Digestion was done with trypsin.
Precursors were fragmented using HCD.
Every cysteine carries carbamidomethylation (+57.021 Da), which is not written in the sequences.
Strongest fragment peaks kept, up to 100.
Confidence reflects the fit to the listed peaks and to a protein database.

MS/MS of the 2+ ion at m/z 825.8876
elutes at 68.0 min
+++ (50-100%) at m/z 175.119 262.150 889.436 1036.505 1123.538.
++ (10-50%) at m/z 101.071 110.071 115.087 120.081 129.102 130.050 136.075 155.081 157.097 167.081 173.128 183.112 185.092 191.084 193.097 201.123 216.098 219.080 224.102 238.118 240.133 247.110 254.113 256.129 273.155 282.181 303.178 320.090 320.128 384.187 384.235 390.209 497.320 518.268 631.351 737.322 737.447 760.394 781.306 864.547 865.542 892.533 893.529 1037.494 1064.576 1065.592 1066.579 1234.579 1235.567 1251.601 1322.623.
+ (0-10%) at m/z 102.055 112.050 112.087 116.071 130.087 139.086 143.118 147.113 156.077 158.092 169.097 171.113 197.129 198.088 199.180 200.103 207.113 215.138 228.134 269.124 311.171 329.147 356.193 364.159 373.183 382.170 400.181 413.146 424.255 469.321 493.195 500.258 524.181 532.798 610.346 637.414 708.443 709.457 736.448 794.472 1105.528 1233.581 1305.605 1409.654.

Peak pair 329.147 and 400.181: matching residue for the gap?
Gap: 71.034 | Match: alanine (A) | Residue mass: 71.037

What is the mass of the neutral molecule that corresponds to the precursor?
First m/z − 1.00728, then × 2: 1649.761 Da.

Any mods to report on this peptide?
Modifications to report: none.

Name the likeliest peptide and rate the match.
GSPSAQSFEELQSQR (0.99)

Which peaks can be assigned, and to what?
y1+ (175.119) | y9+ (1123.538) | y8+ (1036.505) | y7+ (889.436) | PSA-H2O internal (238.118) | y6+ (760.394) | y5+ (631.351) | y3+ (390.209) | y10+ (1251.601) | y4+ (518.268) | Imm-F (120.081) | PSA internal (256.129) | y10-NH3+ (1234.579) | PSAQ internal (384.187) | Imm-Q (101.071) | y11+ (1322.623) | b3-H2O+ (224.102) | y2+ (303.178) | b5-H2O+ (382.170) | b4+ (329.147) | y10-H2O+ (1233.581) | Imm-R-NH3 (112.087) | SFEE internal (493.195) | Imm-E (102.055) | b5+ (400.181) | y12+ (1409.654) | y11-NH3+ (1305.605) | y3-NH3+ (373.183) | y9-H2O+ (1105.528) | y4-H2O+ (500.258) | y1-NH3+ (158.092)